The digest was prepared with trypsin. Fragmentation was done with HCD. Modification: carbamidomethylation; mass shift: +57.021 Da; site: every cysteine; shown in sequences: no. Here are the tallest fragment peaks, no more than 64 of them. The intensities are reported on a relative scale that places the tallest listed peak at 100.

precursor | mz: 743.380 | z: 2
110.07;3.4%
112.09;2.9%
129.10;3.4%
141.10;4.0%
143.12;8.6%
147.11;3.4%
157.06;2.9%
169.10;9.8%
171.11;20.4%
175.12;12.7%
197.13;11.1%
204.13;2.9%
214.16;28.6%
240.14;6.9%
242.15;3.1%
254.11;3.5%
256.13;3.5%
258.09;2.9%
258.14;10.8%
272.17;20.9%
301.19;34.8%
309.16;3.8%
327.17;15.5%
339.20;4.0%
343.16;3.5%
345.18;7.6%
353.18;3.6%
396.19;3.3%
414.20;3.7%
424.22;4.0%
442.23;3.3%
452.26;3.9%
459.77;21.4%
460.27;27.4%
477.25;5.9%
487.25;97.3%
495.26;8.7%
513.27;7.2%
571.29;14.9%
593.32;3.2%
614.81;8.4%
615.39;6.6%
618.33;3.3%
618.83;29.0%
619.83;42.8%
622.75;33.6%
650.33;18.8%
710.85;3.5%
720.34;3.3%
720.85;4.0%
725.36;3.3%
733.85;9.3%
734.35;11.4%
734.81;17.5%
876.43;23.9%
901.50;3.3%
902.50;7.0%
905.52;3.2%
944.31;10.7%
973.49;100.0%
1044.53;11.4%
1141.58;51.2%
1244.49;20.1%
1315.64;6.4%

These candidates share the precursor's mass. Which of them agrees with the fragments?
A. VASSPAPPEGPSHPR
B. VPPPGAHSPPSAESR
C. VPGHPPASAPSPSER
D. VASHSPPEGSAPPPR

A.

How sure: 0.99
What each peak is: 175.12 y1 +R; 272.17 y2 +P; 593.32 y5 +PSH; 650.33 y6 +G; 876.43 y8 +PE; 973.49 y9 +P; 487.25 y9²⁺; 1044.53 y10 +A; 1141.58 y11 +P; 571.29 y11²⁺; 614.81 y12²⁺ +S; 1315.64 y13 +S; 171.11 b2 +VA; 258.14 b3 +S; 345.18 b4 +S; 442.23 b5 +P; 513.27 b6 +A; 240.14 b3-H2O; 327.17 b4-H2O; 424.22 b5-H2O; 495.26 b6-H2O; 143.12 a2; 141.10 int(PA-CO); 169.10 int(PA); 256.13 int(SPA); 343.16 int(ASSP); 353.18 int(SPAP); 110.07 imm. H; 112.09 imm. R-NH3